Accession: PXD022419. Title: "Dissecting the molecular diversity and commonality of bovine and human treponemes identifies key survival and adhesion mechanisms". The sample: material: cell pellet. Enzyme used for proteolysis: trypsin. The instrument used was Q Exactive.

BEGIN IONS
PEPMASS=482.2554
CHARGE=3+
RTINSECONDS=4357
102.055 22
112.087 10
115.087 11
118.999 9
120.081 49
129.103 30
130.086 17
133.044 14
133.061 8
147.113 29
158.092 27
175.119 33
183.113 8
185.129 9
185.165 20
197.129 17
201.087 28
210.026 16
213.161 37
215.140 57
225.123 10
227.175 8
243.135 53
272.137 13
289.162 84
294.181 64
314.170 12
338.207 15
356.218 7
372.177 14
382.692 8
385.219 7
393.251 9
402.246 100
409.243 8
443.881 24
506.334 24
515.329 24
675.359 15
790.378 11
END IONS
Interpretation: ELLAEVDC[Carbamidomethyl]LLGGR (99%)
Calculated monoisotopic mass: 1443.7392 Da; Mass error: +3.6 ppm; Matched intensity: 59%; Bonds covered: 8 of 12; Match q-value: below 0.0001; Neutral mass: 1443.744 Da; Residues whose order the peaks leave open: E1-L2, A4-V6
Ion assignments:
  175.119 y1
  289.162 y3
  402.246 y4
  515.329 y5
  675.359 y6
  790.378 y7
  243.135 b2
  356.218 b3
  158.092 y1-NH3
  272.137 y3-NH3
  385.219 y4-NH3
  225.123 b2-H2O
  338.207 b3-H2O
  409.243 b4-H2O
  102.055 a1
  215.140 a2
  185.129 internal LA
  201.087 internal AE
  227.175 internal LL
  314.170 internal LAE
  112.087 immonium R-NH3
  133.044 immonium C(cam)